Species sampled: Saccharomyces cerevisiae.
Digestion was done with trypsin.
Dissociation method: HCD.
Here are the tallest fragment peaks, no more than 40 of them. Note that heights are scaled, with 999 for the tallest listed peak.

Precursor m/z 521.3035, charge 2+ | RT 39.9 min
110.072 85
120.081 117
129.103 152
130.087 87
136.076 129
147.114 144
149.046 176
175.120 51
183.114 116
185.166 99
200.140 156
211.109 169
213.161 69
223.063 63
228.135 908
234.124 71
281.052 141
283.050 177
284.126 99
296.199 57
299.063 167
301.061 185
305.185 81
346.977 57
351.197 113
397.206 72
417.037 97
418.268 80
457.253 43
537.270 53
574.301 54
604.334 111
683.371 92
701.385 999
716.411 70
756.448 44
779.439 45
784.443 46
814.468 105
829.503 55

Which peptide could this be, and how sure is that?
LNIPGELGTK
Probability correct: 99%

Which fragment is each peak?
y1-H2O at 129.103 | y1-NH3 at 130.087 | y1 at 147.114 | a2 at 200.140 | b2-NH3 at 211.109 | b2 at 228.135 | internal-PGE at 284.126 | y3 at 305.185 | y7++ at 351.197 | y4 at 418.268 | y6 at 604.334 | y7-H2O at 683.371 | y7 at 701.385 | y8 at 814.468

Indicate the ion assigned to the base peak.
m/z 701.385, ion y7, the last 7 residues (PGELGTK), charge 1+.

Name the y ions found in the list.
y1, y3, y4, y6, y7 and y8.

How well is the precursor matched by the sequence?
Calculated m/z 521.3006 implies an error of +5.6 ppm.